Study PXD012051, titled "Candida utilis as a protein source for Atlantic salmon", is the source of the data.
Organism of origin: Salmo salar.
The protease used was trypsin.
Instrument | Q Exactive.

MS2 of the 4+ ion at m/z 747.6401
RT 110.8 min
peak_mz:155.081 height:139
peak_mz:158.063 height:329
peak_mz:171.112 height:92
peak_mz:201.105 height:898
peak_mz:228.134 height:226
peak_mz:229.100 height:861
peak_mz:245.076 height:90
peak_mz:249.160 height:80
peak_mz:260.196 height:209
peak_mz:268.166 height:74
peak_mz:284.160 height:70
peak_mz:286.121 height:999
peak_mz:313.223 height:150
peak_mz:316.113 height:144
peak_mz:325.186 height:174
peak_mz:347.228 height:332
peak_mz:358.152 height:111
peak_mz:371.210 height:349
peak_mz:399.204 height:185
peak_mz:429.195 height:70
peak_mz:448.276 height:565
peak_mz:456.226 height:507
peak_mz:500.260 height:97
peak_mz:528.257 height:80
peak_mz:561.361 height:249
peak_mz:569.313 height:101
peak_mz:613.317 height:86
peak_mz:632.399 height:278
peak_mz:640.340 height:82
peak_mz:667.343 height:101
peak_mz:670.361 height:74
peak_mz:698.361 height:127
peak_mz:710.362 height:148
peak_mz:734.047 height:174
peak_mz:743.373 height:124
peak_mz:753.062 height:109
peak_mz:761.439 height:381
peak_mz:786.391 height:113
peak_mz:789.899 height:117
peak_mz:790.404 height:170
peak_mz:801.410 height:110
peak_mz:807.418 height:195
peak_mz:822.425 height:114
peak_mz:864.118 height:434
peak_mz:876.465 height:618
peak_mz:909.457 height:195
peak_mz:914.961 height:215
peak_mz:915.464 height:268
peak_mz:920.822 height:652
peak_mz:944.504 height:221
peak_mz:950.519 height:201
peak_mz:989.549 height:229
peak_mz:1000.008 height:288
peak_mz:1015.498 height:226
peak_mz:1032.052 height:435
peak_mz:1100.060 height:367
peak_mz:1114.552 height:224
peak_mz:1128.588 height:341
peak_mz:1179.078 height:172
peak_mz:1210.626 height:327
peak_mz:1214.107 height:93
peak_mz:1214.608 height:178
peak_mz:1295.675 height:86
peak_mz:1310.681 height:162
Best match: (+26.02)-MAGLGLYGHYVRPHVGTYLDEAITSIK
Chance of being right: 0.90
Theoretical neutral mass: 2986.5375 Da
Precursor error: -2.1 ppm
Share of listed intensity explained: 60%
Observed mass: 2986.531 Da
Order taken from the database: G8-H14, G16-Y18, I26-K27
Assignments:
peak_mz:155.081 height:139 assignment:?
peak_mz:158.063 height:329 assignment:b1
peak_mz:171.112 height:92 assignment:internal GL
peak_mz:201.105 height:898 assignment:a2
peak_mz:228.134 height:226 assignment:internal GLG
peak_mz:229.100 height:861 assignment:b2
peak_mz:245.076 height:90 assignment:internal DE
peak_mz:249.160 height:80 assignment:?
peak_mz:260.196 height:209 assignment:y2
peak_mz:268.166 height:74 assignment:?
peak_mz:284.160 height:70 assignment:?
peak_mz:286.121 height:999 assignment:b3
peak_mz:313.223 height:150 assignment:?
peak_mz:316.113 height:144 assignment:internal DEA
peak_mz:325.186 height:174 assignment:?
peak_mz:347.228 height:332 assignment:y3
peak_mz:358.152 height:111 assignment:internal YGH
peak_mz:371.210 height:349 assignment:a4
peak_mz:399.204 height:185 assignment:b4
peak_mz:429.195 height:70 assignment:internal LDEA
peak_mz:448.276 height:565 assignment:y4
peak_mz:456.226 height:507 assignment:b5
peak_mz:500.260 height:97 assignment:?
peak_mz:528.257 height:80 assignment:?
peak_mz:561.361 height:249 assignment:y5
peak_mz:569.313 height:101 assignment:b6
peak_mz:613.317 height:86 assignment:?
peak_mz:632.399 height:278 assignment:y6
peak_mz:640.340 height:82 assignment:?
peak_mz:667.343 height:101 assignment:?
peak_mz:670.361 height:74 assignment:?
peak_mz:698.361 height:127 assignment:?
peak_mz:710.362 height:148 assignment:?
peak_mz:734.047 height:174 assignment:?
peak_mz:743.373 height:124 assignment:?
peak_mz:753.062 height:109 assignment:?
peak_mz:761.439 height:381 assignment:y7
peak_mz:786.391 height:113 assignment:?
peak_mz:789.899 height:117 assignment:b14++
peak_mz:790.404 height:170 assignment:b14++ isotope
peak_mz:801.410 height:110 assignment:?
peak_mz:807.418 height:195 assignment:?
peak_mz:822.425 height:114 assignment:?
peak_mz:864.118 height:434 assignment:?
peak_mz:876.465 height:618 assignment:y8
peak_mz:909.457 height:195 assignment:b17-H2O++
peak_mz:914.961 height:215 assignment:?
peak_mz:915.464 height:268 assignment:?
peak_mz:920.822 height:652 assignment:?
peak_mz:944.504 height:221 assignment:?
peak_mz:950.519 height:201 assignment:?
peak_mz:989.549 height:229 assignment:y9
peak_mz:1000.008 height:288 assignment:b18++
peak_mz:1015.498 height:226 assignment:?
peak_mz:1032.052 height:435 assignment:?
peak_mz:1100.060 height:367 assignment:?
peak_mz:1114.552 height:224 assignment:?
peak_mz:1128.588 height:341 assignment:y20++
peak_mz:1179.078 height:172 assignment:?
peak_mz:1210.626 height:327 assignment:?
peak_mz:1214.107 height:93 assignment:b22++
peak_mz:1214.608 height:178 assignment:b22++ isotope
peak_mz:1295.675 height:86 assignment:?
peak_mz:1310.681 height:162 assignment:y12